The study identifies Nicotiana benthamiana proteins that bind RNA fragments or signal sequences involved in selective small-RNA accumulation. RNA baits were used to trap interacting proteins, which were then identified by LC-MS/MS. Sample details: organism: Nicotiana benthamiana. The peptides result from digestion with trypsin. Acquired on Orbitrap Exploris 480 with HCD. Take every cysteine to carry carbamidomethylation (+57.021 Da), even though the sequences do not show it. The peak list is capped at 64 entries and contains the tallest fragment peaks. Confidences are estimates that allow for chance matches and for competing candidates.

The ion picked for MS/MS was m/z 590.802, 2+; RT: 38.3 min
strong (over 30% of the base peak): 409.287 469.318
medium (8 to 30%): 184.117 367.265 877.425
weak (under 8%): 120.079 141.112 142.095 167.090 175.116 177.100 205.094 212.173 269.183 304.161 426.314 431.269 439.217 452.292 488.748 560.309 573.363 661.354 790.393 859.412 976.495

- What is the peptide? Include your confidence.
  GFVSETEAGKR
Confidence: very strong

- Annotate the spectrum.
  120.079 = imm. F, 175.116 = y1+, 177.100 = a2+, 205.094 = b2+, 304.161 = b3+, 431.269 = y4+, 439.217 = y8++, 488.748 = y9++, 560.309 = y5+, 661.354 = y6+, 790.393 = y7+, 859.412 = y8-H2O+, 877.425 = y8+, 976.495 = y9+